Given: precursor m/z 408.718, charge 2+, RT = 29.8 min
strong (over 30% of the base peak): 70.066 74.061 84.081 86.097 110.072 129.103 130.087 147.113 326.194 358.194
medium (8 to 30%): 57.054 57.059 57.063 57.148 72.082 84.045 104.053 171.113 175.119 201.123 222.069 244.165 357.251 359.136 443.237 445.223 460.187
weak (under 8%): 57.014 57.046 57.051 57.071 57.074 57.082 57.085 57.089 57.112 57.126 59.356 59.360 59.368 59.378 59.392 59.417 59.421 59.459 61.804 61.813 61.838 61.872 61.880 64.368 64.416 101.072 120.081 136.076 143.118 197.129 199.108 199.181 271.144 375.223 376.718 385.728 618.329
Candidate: TPM[+15.9949]NPIK
Assignment confidence: probable
Modifications: oxidation on M3
Explained intensity: 59%
Backbone bonds with an ion: 4 of 6
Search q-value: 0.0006
Residues whose order the peaks leave open: M3-N4, P5-I6
Fragment ions: 70.066 immonium P; 74.061 a1; 84.081 immonium K-NH3; 86.097 immonium L/I; 104.053 immonium M; 129.103 y1-H2O; 130.087 y1-NH3; 147.113 y1; 171.113 a2; 199.108 b2; 326.194 y6-CH4SO 2+; 357.251 y3; 358.194 y6 2+; 376.718 precursor-CH4SO 2+; 460.187 b4; 618.329 y5

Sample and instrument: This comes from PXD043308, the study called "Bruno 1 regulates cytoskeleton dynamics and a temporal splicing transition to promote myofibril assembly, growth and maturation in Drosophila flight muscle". Sample organism: Drosophila melanogaster. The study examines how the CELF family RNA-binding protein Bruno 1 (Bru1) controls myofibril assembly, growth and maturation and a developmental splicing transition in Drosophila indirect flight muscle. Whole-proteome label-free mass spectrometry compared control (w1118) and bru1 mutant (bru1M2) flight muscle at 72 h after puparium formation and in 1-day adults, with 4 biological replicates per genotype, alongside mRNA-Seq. Sample conditions: material: flight muscle. The digestion used trypsin. Fragmentation was carried out by HCD, with Q Exactive HF as the instrument.